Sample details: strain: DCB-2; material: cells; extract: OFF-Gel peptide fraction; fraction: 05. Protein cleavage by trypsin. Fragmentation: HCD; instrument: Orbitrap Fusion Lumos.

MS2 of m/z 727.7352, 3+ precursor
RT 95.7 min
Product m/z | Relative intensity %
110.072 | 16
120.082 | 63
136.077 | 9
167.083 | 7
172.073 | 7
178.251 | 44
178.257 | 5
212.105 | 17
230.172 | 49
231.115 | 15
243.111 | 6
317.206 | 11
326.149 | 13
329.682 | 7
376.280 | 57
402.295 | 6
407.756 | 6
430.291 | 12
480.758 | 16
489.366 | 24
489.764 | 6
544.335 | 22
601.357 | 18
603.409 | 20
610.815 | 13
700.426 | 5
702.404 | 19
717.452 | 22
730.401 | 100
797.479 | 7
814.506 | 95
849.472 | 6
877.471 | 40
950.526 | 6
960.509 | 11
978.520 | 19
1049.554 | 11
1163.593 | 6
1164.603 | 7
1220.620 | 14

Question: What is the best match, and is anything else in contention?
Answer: (tmt)-SINGEFTANGFPNNLK(tmt)
Reliability: almost certain

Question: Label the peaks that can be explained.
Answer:
* 120.08 = Imm-F
* 172.07 = internal-NG
* 212.11 = internal-PN
* 230.17 = cleaved tag
* 243.11 = internal-ANG
* 317.21 = b1
* 326.15 = internal-PNN
* 376.28 = y1
* 402.30 = a2
* 407.76 = y5^2+
* 430.29 = b2
* 489.37 = y2
* 544.34 = b3
* 601.36 = b4
* 603.41 = y3
* 700.43 = y4-NH3
* 702.40 = a5
* 717.45 = y4
* 730.40 = b5
* 797.48 = y5-NH3
* 814.51 = y5
* 849.47 = a6
* 877.47 = b6
* 950.53 = a7
* 960.51 = b7-H2O
* 978.52 = b7
* 1049.55 = b8
* 1163.59 = b9
* 1164.60 = b9 iso1
* 1220.62 = b10